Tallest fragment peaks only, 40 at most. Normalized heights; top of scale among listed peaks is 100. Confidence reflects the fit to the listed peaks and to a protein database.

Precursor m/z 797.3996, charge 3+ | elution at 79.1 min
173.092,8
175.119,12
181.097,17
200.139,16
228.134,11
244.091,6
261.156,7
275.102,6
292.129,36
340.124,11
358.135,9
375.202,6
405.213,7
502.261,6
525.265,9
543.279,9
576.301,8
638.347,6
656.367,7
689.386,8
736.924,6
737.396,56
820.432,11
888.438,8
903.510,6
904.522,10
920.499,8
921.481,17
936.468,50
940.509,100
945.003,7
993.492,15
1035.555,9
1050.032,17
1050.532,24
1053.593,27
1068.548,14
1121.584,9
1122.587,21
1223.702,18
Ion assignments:
ion	m/z
y1+ +R	175.119
y12++	737.396
y16++	936.468
y17++ +N	993.492
y18++ +L	1050.032
b2+ +YQ	292.129
b3+ +L	405.213
b2-NH3+	275.102
y18++ iso1	1050.532
Peptide call: YQLNPGEDPLEVDFTPPFRR [high]
Calculated monoisotopic mass: 2389.1703 Da
Cleavages seen: 5 of 19
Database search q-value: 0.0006
From protein: Lysine--tRNA ligase (Esi_0392_0007, D8LM77)
Location: 360-379
Measured neutral mass: 2389.177 Da

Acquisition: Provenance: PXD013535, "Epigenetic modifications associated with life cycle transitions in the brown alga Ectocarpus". Biological source: Ectocarpus siliculosus. Conditions of this sample: strain: Ec32; material: histones from isolated nuclei; extract: acid-extracted histones, SDS-PAGE gel band, protease digest. The digestion used trypsin. The instrument was Q Exactive HF-X, and the fragmentation method was HCD.